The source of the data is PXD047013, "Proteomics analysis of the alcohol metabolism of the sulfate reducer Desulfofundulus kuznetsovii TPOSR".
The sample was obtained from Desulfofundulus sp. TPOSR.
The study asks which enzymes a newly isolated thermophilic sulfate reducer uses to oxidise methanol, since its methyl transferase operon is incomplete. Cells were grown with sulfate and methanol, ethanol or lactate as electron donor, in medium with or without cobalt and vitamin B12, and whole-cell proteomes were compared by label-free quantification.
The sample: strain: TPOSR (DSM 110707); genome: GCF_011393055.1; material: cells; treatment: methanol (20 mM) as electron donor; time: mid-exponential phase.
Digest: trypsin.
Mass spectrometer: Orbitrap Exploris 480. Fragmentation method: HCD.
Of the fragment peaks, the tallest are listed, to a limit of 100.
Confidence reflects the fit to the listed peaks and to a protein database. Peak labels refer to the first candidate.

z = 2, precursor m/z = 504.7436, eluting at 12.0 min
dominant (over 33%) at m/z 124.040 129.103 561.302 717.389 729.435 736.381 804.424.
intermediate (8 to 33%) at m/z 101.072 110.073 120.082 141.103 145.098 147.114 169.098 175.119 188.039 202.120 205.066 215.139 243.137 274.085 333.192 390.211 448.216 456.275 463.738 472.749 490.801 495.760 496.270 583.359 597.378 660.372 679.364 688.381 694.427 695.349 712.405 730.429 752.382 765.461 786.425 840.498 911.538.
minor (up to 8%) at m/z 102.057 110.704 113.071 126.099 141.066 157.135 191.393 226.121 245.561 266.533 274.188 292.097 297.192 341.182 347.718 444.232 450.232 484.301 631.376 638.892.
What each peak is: 175.12 = y1 | 333.19 = y3 | 448.22 = y4 | 561.30 = y5 | 660.37 = y6 | 717.39 = y7 | 804.42 = y8 | 205.07 = b2 | 292.10 = b3 | 786.43 = y8-18 | 141.07 = b2-64 | 274.09 = b3-18 | 472.75 = precursor-64(2+)
Potential peptides:
1. GM(+15.99)SGVLDSAR: almost certain, 99%
Mods: oxidation on M2
Chemical formula: C39H69N13O16S
Mass error: +2.0 ppm
Bonds covered: 7 of 9